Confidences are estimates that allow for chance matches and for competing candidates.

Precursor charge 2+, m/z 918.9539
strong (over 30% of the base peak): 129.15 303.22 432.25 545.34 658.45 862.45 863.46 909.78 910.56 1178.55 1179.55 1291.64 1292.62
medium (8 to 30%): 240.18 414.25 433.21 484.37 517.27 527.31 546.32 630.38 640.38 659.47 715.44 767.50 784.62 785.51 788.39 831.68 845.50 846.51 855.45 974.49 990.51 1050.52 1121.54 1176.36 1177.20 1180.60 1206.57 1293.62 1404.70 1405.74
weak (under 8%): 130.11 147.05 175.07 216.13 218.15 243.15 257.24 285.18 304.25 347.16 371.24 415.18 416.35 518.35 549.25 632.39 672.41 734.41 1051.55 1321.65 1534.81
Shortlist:
* SSKEILGMQPSEMDRK at M+1 [0.90]
* QRM[Oxidation]LSGSFEGQPAKER [0.05]
The fragments do not clearly separate these candidates.
PTMs: none | Elemental formula: C75H130N22O27S2 | Backbone bonds with an ion: 8 of 15
Fragment ions under the best match: y4 (549.25), y7 (862.45), y8 (990.51), y9 (1121.54), y10 (1178.55), y11 (1291.64), y12 (1404.70), y14++ (831.68), b2 (175.07), b4 (432.25), b5 (545.34), b6 (658.45), b7 (715.44), b8 (846.51), b9 (974.49), y1-H2O (129.15), b3-H2O (285.18), b4-H2O (414.25), b5-H2O (527.31), b6-H2O (640.38), a5 (517.27), a6 (630.38), y2 or b3 (303.22), y13++ or b14++ (767.50), y7-NH3 or b15++ (845.50), parent-H2O++ (909.78), b4 isotope (433.21), b5 isotope (546.32), b6 isotope (659.47), y7 isotope (863.46), y10 isotope (1179.55), y11 isotope (1292.62), y12 isotope (1405.74)

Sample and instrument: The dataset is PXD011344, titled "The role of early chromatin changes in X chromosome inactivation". The specimen is from Mus musculus. Sample conditions: strain: TX1072 female embryonic stem cell line or derived clone; material: embryonic stem cell nuclear extract; extract: anti-FLAG immunoprecipitation, on-bead digest. The digest was prepared with trypsin. Instrument: Orbitrap Fusion, HCD. The fragment scans are low resolution (about ±0.5 m/z).